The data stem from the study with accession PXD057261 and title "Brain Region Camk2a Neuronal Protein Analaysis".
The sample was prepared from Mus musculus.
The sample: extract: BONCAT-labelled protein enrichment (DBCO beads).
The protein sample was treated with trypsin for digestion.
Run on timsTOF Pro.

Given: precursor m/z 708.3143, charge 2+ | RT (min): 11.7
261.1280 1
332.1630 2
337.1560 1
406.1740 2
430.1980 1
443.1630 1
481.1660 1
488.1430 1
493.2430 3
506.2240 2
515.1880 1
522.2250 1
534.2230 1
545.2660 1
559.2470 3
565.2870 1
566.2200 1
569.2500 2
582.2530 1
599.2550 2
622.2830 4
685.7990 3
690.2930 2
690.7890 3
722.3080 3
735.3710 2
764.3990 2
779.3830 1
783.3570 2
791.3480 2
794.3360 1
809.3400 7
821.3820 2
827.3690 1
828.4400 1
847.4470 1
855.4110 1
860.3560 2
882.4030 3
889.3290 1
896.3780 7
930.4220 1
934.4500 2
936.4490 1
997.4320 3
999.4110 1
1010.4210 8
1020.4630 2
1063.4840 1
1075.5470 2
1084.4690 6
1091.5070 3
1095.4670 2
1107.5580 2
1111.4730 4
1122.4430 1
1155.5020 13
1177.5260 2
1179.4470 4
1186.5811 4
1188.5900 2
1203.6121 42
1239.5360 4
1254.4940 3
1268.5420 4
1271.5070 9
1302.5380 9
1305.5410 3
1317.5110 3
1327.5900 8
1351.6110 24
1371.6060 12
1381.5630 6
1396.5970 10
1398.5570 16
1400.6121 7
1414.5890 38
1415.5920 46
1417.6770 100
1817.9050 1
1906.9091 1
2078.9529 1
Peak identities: 261.1280 b(2); 332.1630 b(3); 493.2430 y(4); 506.2240 a(5); 534.2230 b(5); 569.2500 y(10)-H2O²⁺; 622.2830 y(5); 735.3710 y(6); 794.3360 b(7); 882.4030 y(7); 997.4320 y(8); 1010.4210 b(9); 1020.4630 y(9)-CH4SO; 1084.4690 y(9); 1091.5070 y(10)-CH4SO; 1155.5020 y(10); 1302.5380 y(11)
Candidates, best first: {"LM(+15.99)ASDM(+15.99)IESC(+57.02)VK": "90%"}
Mods: oxidation on M2, oxidation on M6 and carbamidomethylation on C10 | Elemental formula: C56H98N14O22S3 | Precursor error: -0.1 ppm | Explained intensity: 13% | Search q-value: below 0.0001 | Protein match: Calcium-dependent secretion activator 1 (Cadps, Q80TJ1) | Position in protein: 1100-1111 | Residues whose order the peaks leave open: C10-K12